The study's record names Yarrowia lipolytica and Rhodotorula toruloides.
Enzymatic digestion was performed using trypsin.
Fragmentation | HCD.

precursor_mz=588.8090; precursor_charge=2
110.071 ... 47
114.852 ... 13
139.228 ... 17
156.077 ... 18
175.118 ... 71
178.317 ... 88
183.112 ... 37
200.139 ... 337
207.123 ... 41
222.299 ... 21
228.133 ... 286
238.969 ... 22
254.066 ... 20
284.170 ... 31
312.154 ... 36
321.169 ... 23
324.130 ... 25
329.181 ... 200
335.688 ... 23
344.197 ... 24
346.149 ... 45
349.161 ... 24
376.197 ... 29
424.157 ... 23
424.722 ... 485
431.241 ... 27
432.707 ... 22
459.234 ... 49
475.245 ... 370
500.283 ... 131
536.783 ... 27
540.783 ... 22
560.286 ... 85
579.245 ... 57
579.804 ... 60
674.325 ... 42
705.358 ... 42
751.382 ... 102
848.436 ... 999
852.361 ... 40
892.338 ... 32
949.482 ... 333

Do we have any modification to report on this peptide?
No, none.

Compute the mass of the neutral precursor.
First m/z − 1.00728, then × 2: 1175.603 Da.

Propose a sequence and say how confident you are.
NITPGGHPLDR
Confidence: 99%

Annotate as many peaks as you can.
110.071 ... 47 immonium H
114.852 ... 13 ?
139.228 ... 17 ?
156.077 ... 18 ?
175.118 ... 71 y1
178.317 ... 88 ?
183.112 ... 37 ?
200.139 ... 337 a2
207.123 ... 41 ?
222.299 ... 21 ?
228.133 ... 286 b2
238.969 ... 22 ?
254.066 ... 20 ?
284.170 ... 31 ?
312.154 ... 36 b3-NH3
321.169 ... 23 ?
324.130 ... 25 ?
329.181 ... 200 b3
335.688 ... 23 ?
344.197 ... 24 ?
346.149 ... 45 ?
349.161 ... 24 int PGGH
376.197 ... 29 y7^2+
424.157 ... 23 ?
424.722 ... 485 y8^2+
431.241 ... 27 ?
432.707 ... 22 ?
459.234 ... 49 ?
475.245 ... 370 y9^2+
500.283 ... 131 y4
536.783 ... 27 ?
540.783 ... 22 ?
560.286 ... 85 ?
579.245 ... 57 ?
579.804 ... 60 precursor-H2O^2+
674.325 ... 42 ?
705.358 ... 42 ?
751.382 ... 102 y7
848.436 ... 999 y8
852.361 ... 40 ?
892.338 ... 32 ?
949.482 ... 333 y9

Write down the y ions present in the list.
y1, y4, y7, y8 and y9.

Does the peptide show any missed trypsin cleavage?
No site was missed.

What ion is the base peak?
The peak at m/z 848.436 is y8: the last 8 residues (PGGHPLDR), charge 1+.

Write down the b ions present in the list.
b2 and b3.